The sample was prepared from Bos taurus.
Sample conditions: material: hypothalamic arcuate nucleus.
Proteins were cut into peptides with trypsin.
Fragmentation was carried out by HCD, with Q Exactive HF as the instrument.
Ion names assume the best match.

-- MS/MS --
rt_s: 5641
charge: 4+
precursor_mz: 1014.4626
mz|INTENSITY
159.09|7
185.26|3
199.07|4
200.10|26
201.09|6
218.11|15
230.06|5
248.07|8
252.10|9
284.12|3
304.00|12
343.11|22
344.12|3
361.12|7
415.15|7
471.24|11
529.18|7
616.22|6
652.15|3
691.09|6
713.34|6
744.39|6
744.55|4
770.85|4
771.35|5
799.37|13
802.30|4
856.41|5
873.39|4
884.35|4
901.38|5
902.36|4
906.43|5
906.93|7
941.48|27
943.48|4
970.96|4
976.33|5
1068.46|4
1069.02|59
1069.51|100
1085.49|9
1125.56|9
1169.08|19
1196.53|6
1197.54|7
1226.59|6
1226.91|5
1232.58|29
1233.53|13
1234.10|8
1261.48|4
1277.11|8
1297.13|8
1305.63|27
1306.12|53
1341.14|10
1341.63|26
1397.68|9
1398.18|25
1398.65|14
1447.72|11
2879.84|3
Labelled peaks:
159.09 W immonium
201.09 b2
284.12 int GPE
343.11 b3-H2O
361.12 b3
415.15 int PDSD
471.24 y8^2
616.22 int PDSDNS
770.85 y14^2
771.35 y14^2 iso1
799.37 y15^2
906.43 y17^2
906.93 y17^2 iso1
941.48 y8
970.96 y18^2
976.33 b9
1069.02 y20^2
1069.51 y20^2 iso1
1125.56 y21^2
1169.08 y22^2
1261.48 b11
1277.11 y24^2
1297.13 y25-NH3^2
1305.63 y25^2
1306.12 y25^2 iso1
1341.14 y26^2
1397.68 y27^2
1398.18 y27^2 iso1
Ranking: {"[Acetyl]-ASC[Carbamidomethyl]PDSDNSWVLAGSESLPVETLGPESGNDPESERAPR": "highly likely"}
Mods: acetylation on the N-terminus and carbamidomethylation on C3
Elemental formula: C168H260N48O67S
Precursor error: +1.9 ppm
Bonds covered: 15 of 37
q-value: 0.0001
Protein: Pre-B-cell leukemia transcription factor-interacting protein 1 (PBXIP1, A6QLY7)
Position in protein: 2-39
Organism: Bos taurus